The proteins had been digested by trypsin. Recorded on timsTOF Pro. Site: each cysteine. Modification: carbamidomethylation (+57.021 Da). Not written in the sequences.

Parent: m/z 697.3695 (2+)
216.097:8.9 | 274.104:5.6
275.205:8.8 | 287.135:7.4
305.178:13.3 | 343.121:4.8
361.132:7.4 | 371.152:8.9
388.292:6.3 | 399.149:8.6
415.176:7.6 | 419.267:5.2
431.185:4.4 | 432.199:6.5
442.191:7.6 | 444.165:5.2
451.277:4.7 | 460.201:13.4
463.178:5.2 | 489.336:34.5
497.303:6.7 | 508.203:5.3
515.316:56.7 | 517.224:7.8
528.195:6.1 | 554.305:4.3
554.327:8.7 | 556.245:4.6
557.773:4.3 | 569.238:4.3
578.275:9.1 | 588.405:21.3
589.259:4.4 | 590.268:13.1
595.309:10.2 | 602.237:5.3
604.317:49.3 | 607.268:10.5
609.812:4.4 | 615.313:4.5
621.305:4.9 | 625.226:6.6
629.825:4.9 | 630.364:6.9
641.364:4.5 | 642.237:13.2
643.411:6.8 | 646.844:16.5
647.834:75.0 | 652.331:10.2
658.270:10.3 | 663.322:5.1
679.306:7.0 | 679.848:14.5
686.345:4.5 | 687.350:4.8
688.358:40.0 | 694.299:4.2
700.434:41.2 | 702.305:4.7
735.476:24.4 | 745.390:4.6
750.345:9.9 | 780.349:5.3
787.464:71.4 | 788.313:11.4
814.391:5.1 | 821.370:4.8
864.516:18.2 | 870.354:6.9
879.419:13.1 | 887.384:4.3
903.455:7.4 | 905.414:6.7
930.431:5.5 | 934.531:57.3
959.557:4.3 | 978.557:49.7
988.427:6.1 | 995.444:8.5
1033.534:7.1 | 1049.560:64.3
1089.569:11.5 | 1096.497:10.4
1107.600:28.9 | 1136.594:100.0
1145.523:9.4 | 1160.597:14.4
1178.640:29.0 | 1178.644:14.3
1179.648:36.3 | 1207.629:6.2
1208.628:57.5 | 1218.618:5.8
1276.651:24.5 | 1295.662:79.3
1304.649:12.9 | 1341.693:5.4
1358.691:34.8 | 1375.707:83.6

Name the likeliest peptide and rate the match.
1) VSASDFSGKPIASK (secure, 99%)

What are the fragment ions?
274.10 internal ASD, 305.18 y(3), 361.13 internal SASD, 442.19 b(5)-18, 460.20 b(5), 497.30 y(5)-18, 515.32 y(5), 589.26 b(6)-18, 595.31 y(12)-18(2+), 604.32 y(12)(2+), 607.27 b(6), 615.31 b(13)-18(2+), 643.41 y(6), 647.83 y(13)(2+), 688.36 precursor-18(2+), 694.30 b(7), 700.43 y(7), 787.46 y(8), 879.42 b(9), 934.53 y(9), 1049.56 y(10), 1136.59 y(11), 1160.60 b(12), 1207.63 y(12), 1276.65 y(13)-18
Probably co-isolated: TNAENEFVTIKK (2+, m/z 697.37): 216.10 b(2), 275.21 y(2), 287.14 b(3), 388.29 y(3), 489.34 y(4), 588.41 y(5), 735.48 y(6), 864.52 y(7), 978.56 y(8), 1107.60 y(9), 1178.64 y(10)